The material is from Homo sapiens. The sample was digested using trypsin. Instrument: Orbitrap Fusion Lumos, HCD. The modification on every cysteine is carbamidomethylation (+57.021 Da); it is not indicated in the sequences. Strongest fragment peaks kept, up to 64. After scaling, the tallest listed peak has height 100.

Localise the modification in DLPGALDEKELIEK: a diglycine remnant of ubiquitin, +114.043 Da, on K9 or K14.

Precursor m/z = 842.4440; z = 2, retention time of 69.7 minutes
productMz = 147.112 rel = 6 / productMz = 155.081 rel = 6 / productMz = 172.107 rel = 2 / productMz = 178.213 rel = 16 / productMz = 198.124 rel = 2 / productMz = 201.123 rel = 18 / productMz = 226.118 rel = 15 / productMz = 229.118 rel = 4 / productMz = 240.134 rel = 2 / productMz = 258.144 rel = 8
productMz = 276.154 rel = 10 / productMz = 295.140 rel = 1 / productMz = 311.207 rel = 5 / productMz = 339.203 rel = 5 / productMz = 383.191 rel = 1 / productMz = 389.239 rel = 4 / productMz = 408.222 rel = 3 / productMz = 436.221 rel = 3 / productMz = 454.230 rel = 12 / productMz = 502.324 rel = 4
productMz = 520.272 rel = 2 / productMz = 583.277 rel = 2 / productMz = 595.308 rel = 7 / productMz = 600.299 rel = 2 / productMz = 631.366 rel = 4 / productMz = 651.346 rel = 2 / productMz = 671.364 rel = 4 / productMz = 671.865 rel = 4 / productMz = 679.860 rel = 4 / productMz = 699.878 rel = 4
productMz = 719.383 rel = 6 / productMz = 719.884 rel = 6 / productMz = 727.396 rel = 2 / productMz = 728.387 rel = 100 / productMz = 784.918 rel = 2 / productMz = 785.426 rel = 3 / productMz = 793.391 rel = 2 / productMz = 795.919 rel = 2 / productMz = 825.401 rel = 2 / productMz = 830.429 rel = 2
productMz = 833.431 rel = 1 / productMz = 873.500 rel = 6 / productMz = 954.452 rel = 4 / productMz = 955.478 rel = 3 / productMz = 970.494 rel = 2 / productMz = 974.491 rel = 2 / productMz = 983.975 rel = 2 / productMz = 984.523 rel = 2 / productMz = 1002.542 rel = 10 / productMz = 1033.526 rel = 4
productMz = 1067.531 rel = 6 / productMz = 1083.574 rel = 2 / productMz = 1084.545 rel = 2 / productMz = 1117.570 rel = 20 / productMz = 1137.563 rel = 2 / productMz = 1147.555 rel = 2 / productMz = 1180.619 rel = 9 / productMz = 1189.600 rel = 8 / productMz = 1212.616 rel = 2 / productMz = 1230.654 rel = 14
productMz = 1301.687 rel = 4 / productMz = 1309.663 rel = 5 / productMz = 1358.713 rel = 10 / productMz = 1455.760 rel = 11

The ions y(1) at 147.112, y(2) at 276.154 and y(4) at 502.324 fit K9 and not K14. Assigned site K9: DLPGALDEK(+114.04)ELIEK.

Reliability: 99%
Marked peaks: {"147.11": "y(1)", "155.08": "int(PG)", "201.12": "a(2)", "226.12": "int(PGA)", "229.12": "b(2)", "258.14": "y(2)-18", "276.15": "y(2)", "339.20": "int(LPGA)", "383.19": "b(4)", "389.24": "y(3)", "436.22": "b(5)-18", "454.23": "b(5)", "502.32": "y(4)", "600.30": "int(LDEK(+114.04))", "631.37": "y(5)", "651.35": "y(10)^2", "679.86": "y(11)^2", "719.38": "y(12)-18^2", "719.88": "y(12)-18^2 iso1", "728.39": "y(12)^2", "833.43": "p-18^2", "873.50": "y(6)", "1002.54": "y(7)", "1117.57": "y(8)", "1230.65": "y(9)", "1301.69": "y(10)", "1358.71": "y(11)", "1455.76": "y(12)"}